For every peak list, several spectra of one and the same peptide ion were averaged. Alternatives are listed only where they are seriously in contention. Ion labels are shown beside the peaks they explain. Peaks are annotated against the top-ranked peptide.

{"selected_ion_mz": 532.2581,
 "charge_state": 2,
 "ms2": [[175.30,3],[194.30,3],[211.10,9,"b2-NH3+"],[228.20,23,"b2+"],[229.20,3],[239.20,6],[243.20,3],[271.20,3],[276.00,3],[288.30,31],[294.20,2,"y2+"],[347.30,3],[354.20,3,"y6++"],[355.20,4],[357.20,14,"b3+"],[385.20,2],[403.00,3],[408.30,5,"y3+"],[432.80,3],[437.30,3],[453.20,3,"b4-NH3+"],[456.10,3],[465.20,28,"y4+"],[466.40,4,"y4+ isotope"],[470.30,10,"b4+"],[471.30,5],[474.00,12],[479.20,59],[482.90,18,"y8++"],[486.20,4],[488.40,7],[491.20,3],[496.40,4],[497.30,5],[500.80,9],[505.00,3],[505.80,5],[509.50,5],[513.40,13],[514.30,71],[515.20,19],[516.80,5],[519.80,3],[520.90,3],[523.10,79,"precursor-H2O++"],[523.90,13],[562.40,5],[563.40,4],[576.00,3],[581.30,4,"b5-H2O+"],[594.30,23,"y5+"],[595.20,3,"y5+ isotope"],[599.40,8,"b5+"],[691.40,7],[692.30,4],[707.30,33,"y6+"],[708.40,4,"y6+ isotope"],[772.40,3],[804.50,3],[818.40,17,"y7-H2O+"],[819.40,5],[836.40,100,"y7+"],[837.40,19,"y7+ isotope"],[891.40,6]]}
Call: VQELEGNM(ox)K
P(correct): 0.99
Modifications: oxidation on M8
Elemental formula: C43H74N12O17S
Theoretical neutral mass: 1062.5016 Da
From protein: Probable eukaryotic translation initiation factor 5 (tif5, Q09689)
Protein positions: 207-215
Order not fixed by the main ion series: M8-K9

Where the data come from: Organism of origin: Schizosaccharomyces pombe. Ions fragmented via CID. MS2 resolution: low (0.5 m/z tolerance).